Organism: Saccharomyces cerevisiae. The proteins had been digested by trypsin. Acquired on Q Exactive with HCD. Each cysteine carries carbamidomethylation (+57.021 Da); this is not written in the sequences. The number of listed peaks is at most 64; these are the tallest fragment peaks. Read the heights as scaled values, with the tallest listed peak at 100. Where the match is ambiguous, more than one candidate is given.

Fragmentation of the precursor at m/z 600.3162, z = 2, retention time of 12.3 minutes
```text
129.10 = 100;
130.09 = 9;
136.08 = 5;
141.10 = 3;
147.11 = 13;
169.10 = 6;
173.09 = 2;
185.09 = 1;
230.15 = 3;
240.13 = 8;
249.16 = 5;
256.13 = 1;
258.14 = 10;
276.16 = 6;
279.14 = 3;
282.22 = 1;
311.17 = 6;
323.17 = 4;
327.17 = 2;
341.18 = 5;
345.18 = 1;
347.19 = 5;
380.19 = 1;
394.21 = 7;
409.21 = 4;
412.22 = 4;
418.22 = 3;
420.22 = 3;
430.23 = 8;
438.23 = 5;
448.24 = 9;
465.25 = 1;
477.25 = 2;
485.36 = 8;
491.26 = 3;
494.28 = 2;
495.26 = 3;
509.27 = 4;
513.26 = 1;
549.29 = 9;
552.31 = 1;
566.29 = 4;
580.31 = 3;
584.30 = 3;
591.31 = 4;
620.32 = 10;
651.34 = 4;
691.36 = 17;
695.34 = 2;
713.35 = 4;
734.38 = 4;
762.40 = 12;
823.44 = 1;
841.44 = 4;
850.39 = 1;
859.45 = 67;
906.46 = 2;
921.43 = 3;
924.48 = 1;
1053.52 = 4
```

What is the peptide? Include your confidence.
(pyro)-QTKPAAATTAEK
Chance of being right: 99%
Lower-ranked matches: none close

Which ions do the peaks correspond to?
129.10 = y(1)-H2O | 130.09 = y(1)-NH3 | 141.10 = PA-CO internal | 147.11 = y(1) | 169.10 = PA internal | 173.09 = AT internal | 185.09 = a(2) | 230.15 = TK internal | 240.13 = PAA internal | 258.14 = y(2)-H2O | 276.16 = y(2) | 311.17 = PAAA internal | 323.17 = b(3)-H2O | 341.18 = b(3) | 345.18 = AATT internal | 347.19 = y(3) | 412.22 = PAAAT internal | 418.22 = b(9)-H2O^2 | 420.22 = b(4)-H2O | 430.23 = y(9)^2 | 438.23 = b(4) | 448.24 = y(4) | 491.26 = b(5)-H2O | 494.28 = y(10)^2 | 509.27 = b(5) | 513.26 = PAAATT internal | 549.29 = y(5) | 552.31 = a(6) | 580.31 = b(6) | 591.31 = precursor-H2O^2 | 620.32 = y(6) | 651.34 = b(7) | 691.36 = y(7) | 734.38 = b(8)-H2O | 762.40 = y(8) | 841.44 = y(9)-H2O | 859.45 = y(9) | 906.46 = b(10)-H2O | 924.48 = b(10) | 1053.52 = b(11)

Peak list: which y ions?
y1, y2, y3, y4, y5, y6, y7, y8, y9 and y10.

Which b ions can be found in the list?
b3, b4, b5, b6, b7, b10 and b11.